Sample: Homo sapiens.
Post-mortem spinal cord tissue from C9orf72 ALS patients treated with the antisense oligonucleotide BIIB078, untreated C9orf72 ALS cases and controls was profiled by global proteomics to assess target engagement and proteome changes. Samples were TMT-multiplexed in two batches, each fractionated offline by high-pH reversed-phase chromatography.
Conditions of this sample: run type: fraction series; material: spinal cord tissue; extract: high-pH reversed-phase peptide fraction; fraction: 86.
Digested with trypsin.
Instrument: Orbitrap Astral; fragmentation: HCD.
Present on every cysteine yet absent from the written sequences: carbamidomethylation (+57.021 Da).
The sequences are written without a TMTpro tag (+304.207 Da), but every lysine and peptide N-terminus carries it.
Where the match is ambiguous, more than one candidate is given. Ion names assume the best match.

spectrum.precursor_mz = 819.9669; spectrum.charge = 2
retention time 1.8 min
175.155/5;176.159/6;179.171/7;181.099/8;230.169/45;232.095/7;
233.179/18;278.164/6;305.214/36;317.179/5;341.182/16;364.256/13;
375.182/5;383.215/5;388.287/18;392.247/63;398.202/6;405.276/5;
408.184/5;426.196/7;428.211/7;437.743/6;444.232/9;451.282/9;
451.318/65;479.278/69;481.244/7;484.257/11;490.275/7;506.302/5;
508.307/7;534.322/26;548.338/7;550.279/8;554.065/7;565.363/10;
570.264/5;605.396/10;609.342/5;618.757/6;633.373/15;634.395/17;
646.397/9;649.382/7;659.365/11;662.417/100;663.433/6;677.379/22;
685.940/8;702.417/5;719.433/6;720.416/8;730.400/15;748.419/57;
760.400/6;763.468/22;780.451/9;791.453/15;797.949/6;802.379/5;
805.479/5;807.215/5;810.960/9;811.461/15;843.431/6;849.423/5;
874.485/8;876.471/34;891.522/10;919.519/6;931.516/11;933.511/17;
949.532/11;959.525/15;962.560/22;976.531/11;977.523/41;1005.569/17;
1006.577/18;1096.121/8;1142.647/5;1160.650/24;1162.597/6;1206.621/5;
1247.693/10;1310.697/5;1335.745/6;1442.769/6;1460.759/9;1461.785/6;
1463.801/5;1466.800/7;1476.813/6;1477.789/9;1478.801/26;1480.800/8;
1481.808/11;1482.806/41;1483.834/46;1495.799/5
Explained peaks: 451.318 is y1 +K | 565.363 is y2 +N | 662.417 is y3 +P | 763.468 is y4 +T | 891.522 is y6 +AG | 962.560 is y7 +A | 1160.650 is y9 +PT | 1247.693 is y10 +S | 392.247 is b1 +S | 479.278 is b2 +S | 677.379 is b4 +PT | 748.419 is b5 +A | 876.471 is b7 +AG | 977.523 is b8 +T | 1142.647 is y9-H2O | 659.365 is b4-H2O | 730.400 is b5-H2O | 364.256 is a1 | 451.282 is a2 | 548.338 is a3 | 649.382 is a4 | 949.532 is a8 | 810.960 is precursor-H2O 2+ | 811.461 is precursor-NH3 2+ | 341.182 is internal PTAA | 398.202 is internal PTAAG | 305.214 is cleaved tag
Match: SSPTAAGTPNK (99%)
Theoretical neutral mass: 1637.9234 Da
Mass error: -2.5 ppm
Explained intensity: 49%
Source protein: Caldesmon (CALD1, Q05682)
Organism: Homo sapiens
Observed mass: 1637.919 Da
Cleavage: one end was not made by the enzyme